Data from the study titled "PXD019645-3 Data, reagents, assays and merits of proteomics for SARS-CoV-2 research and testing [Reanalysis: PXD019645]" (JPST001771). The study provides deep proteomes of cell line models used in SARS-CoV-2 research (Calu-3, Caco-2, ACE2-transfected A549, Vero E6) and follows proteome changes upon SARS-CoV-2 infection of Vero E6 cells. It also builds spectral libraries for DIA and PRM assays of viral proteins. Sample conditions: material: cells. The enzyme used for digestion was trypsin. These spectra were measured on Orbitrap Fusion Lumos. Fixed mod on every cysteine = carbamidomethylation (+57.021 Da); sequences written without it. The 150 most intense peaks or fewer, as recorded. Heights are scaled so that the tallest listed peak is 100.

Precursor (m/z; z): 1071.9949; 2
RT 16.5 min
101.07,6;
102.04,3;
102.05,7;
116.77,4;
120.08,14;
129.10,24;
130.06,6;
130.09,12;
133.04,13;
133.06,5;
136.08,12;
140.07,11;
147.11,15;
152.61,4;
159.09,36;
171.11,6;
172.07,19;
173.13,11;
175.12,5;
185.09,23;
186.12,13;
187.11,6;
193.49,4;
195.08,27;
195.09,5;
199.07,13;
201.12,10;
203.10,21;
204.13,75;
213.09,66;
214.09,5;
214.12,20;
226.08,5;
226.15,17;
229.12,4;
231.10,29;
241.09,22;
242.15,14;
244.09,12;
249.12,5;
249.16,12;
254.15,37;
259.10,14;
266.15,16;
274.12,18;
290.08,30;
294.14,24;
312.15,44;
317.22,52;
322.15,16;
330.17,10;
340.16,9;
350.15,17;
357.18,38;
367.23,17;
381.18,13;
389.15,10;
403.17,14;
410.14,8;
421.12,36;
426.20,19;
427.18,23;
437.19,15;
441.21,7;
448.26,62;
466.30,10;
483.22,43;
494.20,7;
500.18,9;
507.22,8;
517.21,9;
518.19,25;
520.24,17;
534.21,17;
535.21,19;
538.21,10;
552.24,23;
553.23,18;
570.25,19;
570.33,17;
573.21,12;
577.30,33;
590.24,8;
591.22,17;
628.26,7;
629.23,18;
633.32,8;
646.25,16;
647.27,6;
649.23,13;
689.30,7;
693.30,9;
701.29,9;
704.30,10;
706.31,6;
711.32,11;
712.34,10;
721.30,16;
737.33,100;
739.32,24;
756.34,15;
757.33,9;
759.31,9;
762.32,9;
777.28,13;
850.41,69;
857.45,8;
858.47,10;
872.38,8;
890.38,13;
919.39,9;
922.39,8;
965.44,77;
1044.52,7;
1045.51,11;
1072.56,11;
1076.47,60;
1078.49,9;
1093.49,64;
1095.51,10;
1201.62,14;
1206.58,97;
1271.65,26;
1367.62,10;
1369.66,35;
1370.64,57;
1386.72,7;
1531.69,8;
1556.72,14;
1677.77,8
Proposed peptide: ETVNGSWYIQDLCEMLGK 99%
Elemental formula: C93H143N23O31S2
Theoretical neutral mass: 2141.9762 Da
Share of listed intensity explained: 62%
Cleavages seen: 13 of 17
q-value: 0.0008
Neutral mass: 2141.975 Da
Assignments: imm Q at 101.07 | a1 at 102.05 | y1-H2O at 129.10 | y1-NH3 at 130.09 | imm C(cam) at 133.04 | imm Y at 136.08 | y1 at 147.11 | imm W at 159.09 | LG internal at 171.11 | NG internal at 172.07 | TV-CO internal at 173.13 | y2-H2O at 186.12 | y2-NH3 at 187.11 | TV internal at 201.12 | a2 at 203.10 | y2 at 204.13 | b2-H2O at 213.09 | b2-H2O isotope at 214.09 | VN internal at 214.12 | DL internal at 229.12 | b2 at 231.10 | NGS-H2O internal at 241.09 | IQ internal at 242.15 | QD internal at 244.09 | NGS internal at 259.10 | SW internal at 274.12 | CE internal at 290.08 | b3-H2O at 312.15 | y3 at 317.22 | WY-CO internal at 322.15 | b3 at 330.17 | WY internal at 350.15 | IQD internal at 357.18 | DLC internal at 389.15 | LCE internal at 403.17 | CEM internal at 421.12 | b4-H2O at 426.20 | b4-NH3 at 427.18 | y4 at 448.26 | b5-H2O at 483.22 | GSWY internal at 494.20 | QDLC internal at 517.21 | DLCE internal at 518.19 | YIQD internal at 520.24 | b6-H2O at 570.25 | y5 at 577.30 | y6 at 737.33 | b7-H2O at 756.34 | y7 at 850.41 | b8-H2O at 919.39 | y8 at 965.44 | y9-NH3 at 1076.47 | y9 at 1093.49 | y10 at 1206.58 | y11 at 1369.66